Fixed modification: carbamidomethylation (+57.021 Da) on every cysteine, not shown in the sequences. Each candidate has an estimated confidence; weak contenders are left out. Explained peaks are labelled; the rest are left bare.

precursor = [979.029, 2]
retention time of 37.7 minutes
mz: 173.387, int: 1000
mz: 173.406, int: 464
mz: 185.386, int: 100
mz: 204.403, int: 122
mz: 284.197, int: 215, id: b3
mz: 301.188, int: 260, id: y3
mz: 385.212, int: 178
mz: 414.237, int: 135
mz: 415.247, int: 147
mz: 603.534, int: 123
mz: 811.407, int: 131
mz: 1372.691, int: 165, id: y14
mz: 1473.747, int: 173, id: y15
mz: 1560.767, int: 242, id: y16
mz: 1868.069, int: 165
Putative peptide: IGIISTGDELSDSAILAPGK (confidence 90%)
Molecular formula: C85H145N21O31
Monoisotopic mass: 1956.0415 Da
Matched intensity: 29%
Bonds covered: 5 of 19
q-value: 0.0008
Protein match: Molybdopterin molybdenumtransferase (moeA, A0A0D8FYS6)
Protein's organism: Ferrimicrobium acidiphilum
Observed mass: 1956.043 Da
Residues the ladder does not order: I1-I3, G7-A17, P18-K20

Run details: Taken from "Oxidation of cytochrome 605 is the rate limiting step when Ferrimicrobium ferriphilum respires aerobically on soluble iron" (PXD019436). The specimen is from Ferrimicrobium acidiphilum DSM 19497. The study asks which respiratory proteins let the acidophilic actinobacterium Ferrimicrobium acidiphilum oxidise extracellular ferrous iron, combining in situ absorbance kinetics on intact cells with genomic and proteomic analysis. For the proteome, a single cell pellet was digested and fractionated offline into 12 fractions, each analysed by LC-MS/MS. Peptides were produced with trypsin as the protease. The spectra come from Orbitrap Fusion, and fragmentation was by HCD.